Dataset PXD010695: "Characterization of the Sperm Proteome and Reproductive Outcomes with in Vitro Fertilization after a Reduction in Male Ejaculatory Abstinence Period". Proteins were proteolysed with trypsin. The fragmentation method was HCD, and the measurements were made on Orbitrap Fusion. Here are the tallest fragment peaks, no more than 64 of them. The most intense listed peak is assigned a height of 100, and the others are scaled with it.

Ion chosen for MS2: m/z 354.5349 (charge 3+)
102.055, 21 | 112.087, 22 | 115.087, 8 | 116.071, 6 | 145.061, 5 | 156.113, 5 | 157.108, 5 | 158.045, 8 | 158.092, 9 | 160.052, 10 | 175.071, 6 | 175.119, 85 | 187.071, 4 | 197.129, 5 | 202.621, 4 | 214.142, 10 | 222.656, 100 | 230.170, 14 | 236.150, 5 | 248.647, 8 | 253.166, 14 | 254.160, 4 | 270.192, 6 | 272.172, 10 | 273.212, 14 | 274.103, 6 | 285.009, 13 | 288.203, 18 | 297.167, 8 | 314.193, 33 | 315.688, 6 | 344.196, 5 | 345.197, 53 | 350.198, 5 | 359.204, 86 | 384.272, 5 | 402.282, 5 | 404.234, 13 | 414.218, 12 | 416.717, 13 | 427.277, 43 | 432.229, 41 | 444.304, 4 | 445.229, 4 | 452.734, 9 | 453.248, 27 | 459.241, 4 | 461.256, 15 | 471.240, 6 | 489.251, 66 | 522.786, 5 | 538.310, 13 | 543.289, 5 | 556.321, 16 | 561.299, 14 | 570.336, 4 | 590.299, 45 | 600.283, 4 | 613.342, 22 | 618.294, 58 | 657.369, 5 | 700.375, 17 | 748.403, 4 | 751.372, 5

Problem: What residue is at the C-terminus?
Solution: That is arginine (R).

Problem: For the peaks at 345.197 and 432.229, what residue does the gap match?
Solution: The gap is 87.032, which matches serine (S), residue mass 87.032.

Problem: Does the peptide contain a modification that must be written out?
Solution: Yes, record a TMT 6/10/11-plex tag on the N-terminus.

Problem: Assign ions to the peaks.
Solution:
175.12 → y(1) +R
444.30 → y(3) +LR
222.66 → y(3)++
315.69 → y(5)++ +GE
359.20 → y(6)++ +S
345.20 → b(1) +(+229.16)-D
432.23 → b(2) +S
489.25 → b(3) +G
618.29 → b(4) +E
157.11 → y(1)-H2O
158.09 → y(1)-NH3
314.19 → y(2)-NH3
427.28 → y(3)-NH3
214.14 → y(3)-NH3++
556.32 → y(4)-NH3
613.34 → y(5)-NH3
700.38 → y(6)-NH3
350.20 → y(6)-H2O++
414.22 → b(2)-H2O
471.24 → b(3)-H2O
600.28 → b(4)-H2O
404.23 → a(2)
461.26 → a(3)
590.30 → a(4)
145.06 → int SG
187.07 → int GE
270.19 → int LR
274.10 → int SGE
102.06 → imm E
112.09 → imm R-NH3
230.17 → intact tag

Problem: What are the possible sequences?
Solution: (+229.16)-DSGELRR (99%)

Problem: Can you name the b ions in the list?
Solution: b1, b2, b3 and b4.

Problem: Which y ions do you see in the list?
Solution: y1, y3, y5 and y6.